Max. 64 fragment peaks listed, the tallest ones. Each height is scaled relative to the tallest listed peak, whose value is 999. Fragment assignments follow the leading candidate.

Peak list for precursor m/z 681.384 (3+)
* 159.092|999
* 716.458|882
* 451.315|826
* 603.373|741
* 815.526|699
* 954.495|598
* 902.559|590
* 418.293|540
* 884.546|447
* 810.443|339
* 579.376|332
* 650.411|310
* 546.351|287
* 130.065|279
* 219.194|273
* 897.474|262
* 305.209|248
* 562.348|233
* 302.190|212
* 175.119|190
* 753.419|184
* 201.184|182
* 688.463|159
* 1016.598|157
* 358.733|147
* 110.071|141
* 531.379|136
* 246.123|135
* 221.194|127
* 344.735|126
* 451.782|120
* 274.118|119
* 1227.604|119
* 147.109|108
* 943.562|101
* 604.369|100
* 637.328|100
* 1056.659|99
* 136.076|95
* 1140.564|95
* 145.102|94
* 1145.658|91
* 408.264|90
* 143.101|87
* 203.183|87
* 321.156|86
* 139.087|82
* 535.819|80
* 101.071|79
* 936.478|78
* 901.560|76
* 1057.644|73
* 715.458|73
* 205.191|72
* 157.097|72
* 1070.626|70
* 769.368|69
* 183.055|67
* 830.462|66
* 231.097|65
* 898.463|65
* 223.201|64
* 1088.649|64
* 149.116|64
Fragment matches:
451.315 y1 +K[+304.2054]
579.376 y2 +Q
650.411 y3 +A
753.419 y4 +C
810.443 y5 +G
897.474 y6 +S
954.495 y7 +G
1140.564 y8 +W
1227.604 y9 +S
418.293 b1 +[+304.2054]-L
546.351 b2 +Q
603.373 b3 +G
716.458 b4 +I
815.526 b5 +V
902.559 b6 +S
1145.658 b8 +WG
562.348 y2-NH3
936.478 y7-H2O
884.546 b6-H2O
1070.626 b7-H2O
688.463 a4
246.123 internal-SW-CO
274.118 internal-SW
101.071 imm Q
159.092 imm W
305.209 whole tag
Putative peptide: [+304.2054]-LQGIVSWGSGCAQK[+304.2054]
Probability: 99%
Mods: an iTRAQ 8-plex tag on the N-terminus and an iTRAQ 8-plex tag on K14
Formula: C76[13C]14H148N24[15N]2O25S
Calculated mass: 2041.1240 Da
Explained intensity: 69%
Protein: Serine protease 1 (PRSS1, P00760)
Protein's organism: Bos taurus
Order taken from the database: none

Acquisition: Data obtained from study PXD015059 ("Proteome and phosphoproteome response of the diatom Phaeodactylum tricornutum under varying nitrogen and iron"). Taxonomy: Phaeodactylum tricornutum. Recorded for this sample: material: cells. The peptides come from proteins digested with trypsin. Instrument | LTQ Orbitrap Velos.